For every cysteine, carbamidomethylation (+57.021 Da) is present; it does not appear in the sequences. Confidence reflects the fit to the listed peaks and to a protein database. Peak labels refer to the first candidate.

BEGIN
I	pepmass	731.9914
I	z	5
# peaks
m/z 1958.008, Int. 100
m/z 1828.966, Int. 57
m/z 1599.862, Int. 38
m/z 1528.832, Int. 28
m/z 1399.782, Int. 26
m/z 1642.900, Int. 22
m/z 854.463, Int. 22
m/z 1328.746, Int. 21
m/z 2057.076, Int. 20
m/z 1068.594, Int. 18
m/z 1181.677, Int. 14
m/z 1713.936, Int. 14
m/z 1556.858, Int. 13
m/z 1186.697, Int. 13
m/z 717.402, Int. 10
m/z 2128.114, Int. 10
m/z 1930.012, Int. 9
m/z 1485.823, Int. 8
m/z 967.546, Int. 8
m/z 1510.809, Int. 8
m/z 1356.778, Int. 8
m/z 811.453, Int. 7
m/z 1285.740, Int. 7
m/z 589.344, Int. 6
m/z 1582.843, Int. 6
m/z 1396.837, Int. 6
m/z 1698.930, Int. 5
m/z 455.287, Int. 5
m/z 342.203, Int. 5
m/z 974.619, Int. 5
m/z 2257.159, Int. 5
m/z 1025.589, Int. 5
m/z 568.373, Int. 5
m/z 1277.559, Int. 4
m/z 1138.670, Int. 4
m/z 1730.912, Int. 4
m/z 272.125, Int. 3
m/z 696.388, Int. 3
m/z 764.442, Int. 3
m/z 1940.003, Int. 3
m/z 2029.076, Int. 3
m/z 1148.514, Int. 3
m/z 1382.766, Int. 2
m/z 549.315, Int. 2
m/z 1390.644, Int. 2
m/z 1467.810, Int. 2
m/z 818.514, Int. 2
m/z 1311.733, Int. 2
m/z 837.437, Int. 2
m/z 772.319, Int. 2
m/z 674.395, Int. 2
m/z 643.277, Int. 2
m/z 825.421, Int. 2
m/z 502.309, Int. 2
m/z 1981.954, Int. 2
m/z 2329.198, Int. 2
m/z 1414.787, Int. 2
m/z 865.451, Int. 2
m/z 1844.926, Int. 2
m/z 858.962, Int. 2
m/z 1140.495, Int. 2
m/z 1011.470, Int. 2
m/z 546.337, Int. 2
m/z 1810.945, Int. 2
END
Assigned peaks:
- 1958.008: b17
- 1828.966: b16
- 1599.862: y14
- 1528.832: y13
- 1399.782: y12
- 1642.900: b14
- 854.463: y7
- 1328.746: y11
- 2057.076: b18
- 1068.594: y9
- 1181.677: y10
- 1713.936: b15
- 1186.697: b10
- 717.402: y6
- 2128.114: b19
- 1930.012: a17
- 967.546: y8
- 589.344: y5
- 1582.843: y14-NH3
- 1396.837: b12
- 1698.930: y15
- 455.287: b4
- 342.203: b3
- 974.619: b8
- 2257.159: b20
- 568.373: b5
- 272.125: int(AEA)
- 764.442: b13++
- 1940.003: b17-H2O
- 2029.076: a18
- 1382.766: y12-NH3
- 818.514: b7
- 837.437: y7-NH3
- 643.277: int(PLMDAD)
- 502.309: y4
- 1810.945: b16-H2O
Proposed peptide: IDLLLIHRPDPLMDADEVAEAFLTLHQSGK[Carbamyl]VR - 0.90
Chemical formula: C162H263N45O49S
Precursor error: +0.4 ppm
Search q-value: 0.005
Precursor neutral mass: 3654.921 Da
Order not fixed by the main ion series: I1-L3, I6-H7, P9-D10, P11-L12, G29-R32

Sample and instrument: The specimen is from Enterobacter cloacae. Recorded for this sample: strain: ATCC 23355; material: cell lysate; extract: streptavidin enrichment of click-labelled proteins. Digested with trypsin. The instrument in this experiment was Q Exactive Plus. The peak lists were processed by MaxQuant, which moves fragments of known charge to their 1+ m/z.